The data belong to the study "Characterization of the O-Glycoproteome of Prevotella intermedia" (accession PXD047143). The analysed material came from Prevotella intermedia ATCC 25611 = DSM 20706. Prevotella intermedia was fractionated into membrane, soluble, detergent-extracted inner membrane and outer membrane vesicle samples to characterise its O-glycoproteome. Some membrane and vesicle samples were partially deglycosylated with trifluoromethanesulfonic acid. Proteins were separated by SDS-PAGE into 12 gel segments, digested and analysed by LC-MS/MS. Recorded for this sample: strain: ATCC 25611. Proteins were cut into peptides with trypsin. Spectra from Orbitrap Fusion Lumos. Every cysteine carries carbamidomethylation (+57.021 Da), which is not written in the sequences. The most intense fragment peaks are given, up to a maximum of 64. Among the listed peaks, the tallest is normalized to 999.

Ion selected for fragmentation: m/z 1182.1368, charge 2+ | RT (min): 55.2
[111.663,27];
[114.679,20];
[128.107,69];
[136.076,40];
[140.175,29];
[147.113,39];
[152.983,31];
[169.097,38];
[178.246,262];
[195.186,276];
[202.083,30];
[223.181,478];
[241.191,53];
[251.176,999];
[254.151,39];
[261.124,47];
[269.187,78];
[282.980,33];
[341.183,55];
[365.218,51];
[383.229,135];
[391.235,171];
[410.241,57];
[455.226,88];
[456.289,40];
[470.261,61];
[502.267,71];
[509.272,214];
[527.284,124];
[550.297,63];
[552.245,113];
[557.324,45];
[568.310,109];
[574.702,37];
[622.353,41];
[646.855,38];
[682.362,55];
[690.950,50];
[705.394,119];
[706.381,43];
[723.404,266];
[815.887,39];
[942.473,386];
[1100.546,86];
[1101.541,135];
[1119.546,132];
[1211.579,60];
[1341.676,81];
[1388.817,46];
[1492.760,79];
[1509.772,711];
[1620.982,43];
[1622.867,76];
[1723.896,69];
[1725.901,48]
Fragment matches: 147.113: y1, 391.235: y3, 682.362: y5, 942.473: y7, 1100.546: y9, 1341.676: y11, 1509.772: y13, 1622.867: y14, 1723.896: y15, 269.187: b2, 383.229: b3, 470.261: b4, 527.284: b5, 502.267: y4-NH3, 1211.579: y10-NH3, 1492.760: y13-NH3, 251.176: b2-H2O, 365.218: b3-H2O, 509.272: b5-H2O, 622.353: b6-H2O, 723.404: b7-H2O, 128.107: a1, 241.191: a2, 169.097: int PA, 202.083: int NS, 261.124: int PY, 410.241: int PALQ, 552.245: int PYYQ, 568.310: int PALQGT, 136.076: Imm-Y
Match: [+42.0106]-IINSGLTIPALQGTPYYQPFK (strong, 85%)
Precursor mass error: +0.7 ppm | Cleavages seen: 13 of 20 | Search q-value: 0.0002